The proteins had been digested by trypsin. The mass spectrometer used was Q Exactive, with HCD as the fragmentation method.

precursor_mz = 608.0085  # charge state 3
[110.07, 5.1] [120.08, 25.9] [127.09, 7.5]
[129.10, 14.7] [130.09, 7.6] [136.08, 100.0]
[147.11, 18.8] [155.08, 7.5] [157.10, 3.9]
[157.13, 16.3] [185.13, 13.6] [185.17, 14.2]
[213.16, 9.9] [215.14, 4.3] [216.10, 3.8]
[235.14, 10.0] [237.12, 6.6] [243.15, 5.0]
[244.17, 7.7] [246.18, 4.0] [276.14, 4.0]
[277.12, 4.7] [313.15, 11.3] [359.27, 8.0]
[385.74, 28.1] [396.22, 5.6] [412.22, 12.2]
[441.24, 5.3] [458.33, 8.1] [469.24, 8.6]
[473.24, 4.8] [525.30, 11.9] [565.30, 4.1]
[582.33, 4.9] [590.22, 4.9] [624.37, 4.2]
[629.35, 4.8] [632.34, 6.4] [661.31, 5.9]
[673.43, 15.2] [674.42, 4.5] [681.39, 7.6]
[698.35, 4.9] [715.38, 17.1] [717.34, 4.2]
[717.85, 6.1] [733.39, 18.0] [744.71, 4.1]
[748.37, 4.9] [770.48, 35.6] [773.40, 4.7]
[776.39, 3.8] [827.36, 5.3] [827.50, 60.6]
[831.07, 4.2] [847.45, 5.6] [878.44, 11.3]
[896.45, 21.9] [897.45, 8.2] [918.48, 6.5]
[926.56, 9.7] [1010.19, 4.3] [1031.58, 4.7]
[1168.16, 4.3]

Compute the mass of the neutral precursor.
The value is 1821.004 Da, the product of (m/z − 1.00728) and 3.

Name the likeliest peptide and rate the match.
NKFELTYVGPSQVIVK (prob. 0.99)

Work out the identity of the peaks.
120.08 [Imm-F] | 127.09 [internal GP-CO] | 129.10 [y1-H2O+] | 130.09 [y1-NH3+] | 136.08 [Imm-Y] | 147.11 [y1+] | 155.08 [internal GP] | 157.10 [internal VG] | 185.17 [internal VI-CO] | 213.16 [internal VI] | 215.14 [internal LT] | 216.10 [internal SQ] | 243.15 [b2+] | 246.18 [y2+] | 313.15 [internal PSQ] | 359.27 [y3+] | 385.74 [y7++] | 412.22 [internal PSQV] | 458.33 [y4+] | 525.30 [internal PSQVI] | 624.37 [internal PSQVIV] | 632.34 [b5+] | 673.43 [y6+] | 715.38 [b6-H2O+] | 733.39 [b6+] | 770.48 [y7+] | 827.50 [y8+] | 878.44 [b7-H2O+] | 896.45 [b7+] | 926.56 [y9+]

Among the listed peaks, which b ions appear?
b2, b5, b6 and b7.

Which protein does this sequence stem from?
Intraflagellar transport protein 172 homolog (Ift172, Q6VH22), residues 324 to 339.

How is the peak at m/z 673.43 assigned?
The peak at m/z 673.43 is assigned to y6+, which represents the last 6 residues (SQVIVK), charge 1+.

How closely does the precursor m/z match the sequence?
Computed m/z 608.0085, giving 0.0 ppm error.